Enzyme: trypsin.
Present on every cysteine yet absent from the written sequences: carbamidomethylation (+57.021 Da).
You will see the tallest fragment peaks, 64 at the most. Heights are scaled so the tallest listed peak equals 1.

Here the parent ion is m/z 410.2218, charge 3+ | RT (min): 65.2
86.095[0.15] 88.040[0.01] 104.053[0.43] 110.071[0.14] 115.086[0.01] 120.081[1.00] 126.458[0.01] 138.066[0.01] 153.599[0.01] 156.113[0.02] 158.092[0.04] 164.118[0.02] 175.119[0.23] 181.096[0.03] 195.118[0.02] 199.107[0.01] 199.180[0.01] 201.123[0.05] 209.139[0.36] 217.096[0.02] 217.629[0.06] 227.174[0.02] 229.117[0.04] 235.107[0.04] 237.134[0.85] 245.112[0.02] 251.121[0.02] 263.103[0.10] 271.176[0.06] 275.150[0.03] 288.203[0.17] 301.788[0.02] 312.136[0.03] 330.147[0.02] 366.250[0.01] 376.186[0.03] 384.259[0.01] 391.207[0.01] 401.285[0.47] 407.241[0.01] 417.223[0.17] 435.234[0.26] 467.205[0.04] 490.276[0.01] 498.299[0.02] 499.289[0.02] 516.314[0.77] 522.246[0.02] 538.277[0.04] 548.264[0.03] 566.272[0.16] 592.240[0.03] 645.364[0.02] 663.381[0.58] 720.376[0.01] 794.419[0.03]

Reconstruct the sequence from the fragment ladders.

The precursor at m/z 410.2218, charge 3+, has a neutral mass of 1227.644 Da.

With water plus a proton (19.018) as the starting point, the y ladder from the C-terminus reads:
y1 175.119: +156.101 = R
y2 288.203: +113.084 = L/I
y3 401.285: +113.082 = L/I
y4 516.314: +115.029 = D
y5 663.381: +147.067 = F
y6 794.419: +131.038 = M
Between the last y ion and the whole peptide (MH+): 434.23 = an unread stretch

The b series is read from the N-terminus and starts from a proton (1.007):
b2 237.134: +236.127 = a gap that could be H + V
b4 435.234: +198.100 = a gap that could be P + T
b5 566.272: +131.038 = M

So far the sequence reads (236.127 Da)(198.100 Da)MFDLLR, with masses in place of the unread parts. L = Leu or Ile.

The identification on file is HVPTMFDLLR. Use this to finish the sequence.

HV weighs 236.127, for the gap of 236.127.
PT weighs 198.100, for the gap of 198.100.
Calculated mass 1227.643 Da; observed 1227.644 Da.

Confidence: firm, 99%
Peak labels: 175.12 [y1] | 288.20 [y2] | 401.29 [y3] | 516.31 [y4] | 663.38 [y5] | 794.42 [y6] | 237.13 [b2] | 435.23 [b4] | 566.27 [b5] | 158.09 [y1-NH3] | 271.18 [y2-NH3] | 384.26 [y3-NH3] | 498.30 [y4-H2O] | 499.29 [y4-NH3] | 645.36 [y5-H2O] | 417.22 [b4-H2O] | 548.26 [b5-H2O] | 209.14 [a2] | 407.24 [a4] | 538.28 [a5] | 181.10 [internal PT-H2O] | 199.11 [internal PT] | 199.18 [internal LL-CO] | 201.12 [internal DL-CO] | 227.17 [internal LL] | 229.12 [internal DL] | 235.11 [internal FD-CO] | 263.10 [internal FD] | 312.14 [internal PTM-H2O] | 330.15 [internal PTM] | 376.19 [internal FDL] | 592.24 [internal PTMFD] | 86.10 [imm(L/I)] | 88.04 [imm(D)] | 104.05 [imm(M)] | 110.07 [imm(H)] | 120.08 [imm(F)]